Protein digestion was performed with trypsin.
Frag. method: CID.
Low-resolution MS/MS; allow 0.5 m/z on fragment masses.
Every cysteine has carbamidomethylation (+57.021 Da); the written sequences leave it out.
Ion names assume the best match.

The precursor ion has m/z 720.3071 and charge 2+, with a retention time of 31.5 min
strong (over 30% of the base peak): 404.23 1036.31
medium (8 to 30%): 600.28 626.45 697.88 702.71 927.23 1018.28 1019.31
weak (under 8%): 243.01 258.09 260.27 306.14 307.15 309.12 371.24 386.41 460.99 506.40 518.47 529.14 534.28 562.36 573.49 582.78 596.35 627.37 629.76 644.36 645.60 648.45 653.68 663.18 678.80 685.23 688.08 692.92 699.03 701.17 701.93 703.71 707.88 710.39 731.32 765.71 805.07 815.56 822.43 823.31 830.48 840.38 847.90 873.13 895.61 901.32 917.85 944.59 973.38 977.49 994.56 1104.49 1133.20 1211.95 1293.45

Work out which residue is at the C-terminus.
K, lysine.

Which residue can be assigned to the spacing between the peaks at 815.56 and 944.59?
The spacing comes out at 129.03. That corresponds to glutamate (E), residue mass 129.04.

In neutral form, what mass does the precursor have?
The value is 1438.600 Da, the product of (m/z − 1.00728) and 2.

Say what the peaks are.
404.23 -> y3+ | 600.28 -> y5+ | 626.45 -> y10++ | 815.56 -> y7+ | 822.43 -> b7-H2O+ | 823.31 -> b7-NH3+ | 840.38 -> b7+ | 944.59 -> y8+ | 1018.28 -> b9-H2O+ | 1019.31 -> b9-NH3+ | 1036.31 -> b9+ | 1104.49 -> y9+ | 1293.45 -> b11+

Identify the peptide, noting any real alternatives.
GMFCETNPVPCK, probability 99%

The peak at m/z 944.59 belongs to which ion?
Peak m/z 944.59 -> y8+: the last 8 residues (ETNPVPCK), charge 1+.